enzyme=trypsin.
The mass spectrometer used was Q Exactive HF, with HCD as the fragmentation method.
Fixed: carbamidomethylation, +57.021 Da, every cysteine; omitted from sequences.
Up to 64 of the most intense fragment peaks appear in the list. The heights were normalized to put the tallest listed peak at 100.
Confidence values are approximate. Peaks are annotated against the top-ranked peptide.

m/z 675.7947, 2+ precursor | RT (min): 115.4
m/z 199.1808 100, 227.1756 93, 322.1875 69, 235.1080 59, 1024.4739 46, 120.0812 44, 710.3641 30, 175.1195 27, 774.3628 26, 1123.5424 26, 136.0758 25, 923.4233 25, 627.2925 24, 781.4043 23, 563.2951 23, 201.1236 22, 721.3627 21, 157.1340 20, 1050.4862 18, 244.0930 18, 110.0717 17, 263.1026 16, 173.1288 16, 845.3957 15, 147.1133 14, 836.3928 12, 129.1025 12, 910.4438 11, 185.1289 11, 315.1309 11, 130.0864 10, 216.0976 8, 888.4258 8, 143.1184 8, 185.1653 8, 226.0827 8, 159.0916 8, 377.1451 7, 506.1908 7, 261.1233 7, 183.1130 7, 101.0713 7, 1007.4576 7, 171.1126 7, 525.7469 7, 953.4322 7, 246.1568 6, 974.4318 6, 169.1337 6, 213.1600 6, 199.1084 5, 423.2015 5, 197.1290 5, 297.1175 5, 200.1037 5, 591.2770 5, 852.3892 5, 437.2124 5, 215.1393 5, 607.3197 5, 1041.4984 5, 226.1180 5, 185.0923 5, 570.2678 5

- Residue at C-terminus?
  Arginine, symbol R.

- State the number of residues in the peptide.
  11 residues in total.

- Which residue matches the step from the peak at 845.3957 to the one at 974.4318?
  Gap of 129.0361 observed, consistent with residue mass 129.0426 for glutamate (E).

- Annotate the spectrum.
  imm(F) 120.08, y1 175.12, a2 235.11, b2 263.10, internal-NEA-H2O 297.12, internal-NEA 315.13, b3 377.15, y3 423.20, b4 506.19, y5-CH4SO 563.30, y4 570.27, y5 627.29, y6-CH4SO 710.36, y6 774.36, y7-CH4SO 781.40, y7 845.40, y8-CH4SO 910.44, y8 974.43

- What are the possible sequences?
  1. DFNEAFGFM[Oxidation]TR	0.99
Probable co-eluting peptide: LLVTSDNGLDFR/2 at m/z 675.36, with b2 227.18, y2 322.19, y3 437.21, y5 607.32, y6 721.36, y7 836.39, y8 923.42, y9 1024.47, y10 1123.54